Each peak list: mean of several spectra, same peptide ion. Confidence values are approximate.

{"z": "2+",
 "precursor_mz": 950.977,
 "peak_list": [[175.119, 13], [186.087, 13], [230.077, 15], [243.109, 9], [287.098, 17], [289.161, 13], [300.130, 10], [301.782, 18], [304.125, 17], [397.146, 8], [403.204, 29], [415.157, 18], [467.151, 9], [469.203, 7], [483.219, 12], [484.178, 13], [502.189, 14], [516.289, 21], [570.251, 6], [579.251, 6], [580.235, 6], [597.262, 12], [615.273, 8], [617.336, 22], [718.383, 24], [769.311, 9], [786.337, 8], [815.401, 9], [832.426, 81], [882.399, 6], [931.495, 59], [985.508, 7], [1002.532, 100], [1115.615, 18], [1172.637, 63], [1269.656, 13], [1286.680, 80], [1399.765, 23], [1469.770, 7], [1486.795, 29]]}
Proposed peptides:
1. DGGGQSLNGLAVNTTLNNR (confident)
Molecular formula: C76H129N27O30; Monoisotopic mass: 1899.9399 Da; Bonds covered: 16 of 18
Fragment annotation:
  1002.532 y9
  832.426 y7
  1286.680 y12
  1172.637 y11
  931.495 y8
  1486.795 y14
  403.204 y3
  718.383 y6
  1399.765 y13
  617.336 y5
  516.289 y4
  415.157 b5
  1115.615 y10
  287.098 b4
  230.077 b3
  502.189 b6
  484.178 b6-H2O
  289.161 y2
  175.119 y1
  1269.656 y12-NH3
  186.087 internal GQ
  597.262 b7-H2O
  300.130 internal GGGQ
  243.109 internal GGQ
  815.401 y7-NH3
  769.311 b9-NH3
  615.273 b7
  786.337 b9
  397.146 b5-H2O
  1469.770 y14-NH3
  985.508 y9-NH3
  882.399 b10-NH3

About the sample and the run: Biological source: Escherichia coli. Frag. method: HCD.